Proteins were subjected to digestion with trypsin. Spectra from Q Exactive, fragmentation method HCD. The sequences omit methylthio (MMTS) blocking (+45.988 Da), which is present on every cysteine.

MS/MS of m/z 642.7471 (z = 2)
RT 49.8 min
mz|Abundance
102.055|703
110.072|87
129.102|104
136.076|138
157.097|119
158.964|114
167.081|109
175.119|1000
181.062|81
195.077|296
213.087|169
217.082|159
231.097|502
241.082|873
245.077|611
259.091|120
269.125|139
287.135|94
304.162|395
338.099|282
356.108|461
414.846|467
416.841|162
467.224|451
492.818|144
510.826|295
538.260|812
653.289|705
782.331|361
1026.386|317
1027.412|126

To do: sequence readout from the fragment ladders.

The 2+ precursor ion, m/z 642.7471, has neutral mass 1283.480 Da.

y-ion ladder, read starting at the C-terminus, from H2O plus a proton (19.018):
y1 175.119: +156.101 = R
y2 304.162: +129.043 = E
y3 467.224: +163.062 = Y
y4 538.260: +71.036 = A
y5 653.289: +115.029 = D
y6 782.331: +129.042 = E
From: last y ion; to: whole peptide (MH+); difference: 502.16 = residues left unassigned

Combined: (502.16 Da)EDAYER. These steps give only the mass of each gap.

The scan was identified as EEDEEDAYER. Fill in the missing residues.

EEDE accounts for the 502.16 gap (calc. 502.155).
Total: 1283.479 Da calculated, 1283.480 Da from the precursor.

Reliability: 99%
Peaks accounted for: y1 +R (175.119) | y2 +E (304.162) | y3 +Y (467.224) | y4 +A (538.260) | y5 +D (653.289) | y6 +E (782.331) | b2 +EE (259.091) | y2-NH3 (287.135) | b2-H2O (241.082) | b3-H2O (356.108) | a1 (102.055) | a2 (231.097) | internal-ED-CO (217.082) | internal-ED (245.077) | imm(Y) (136.076)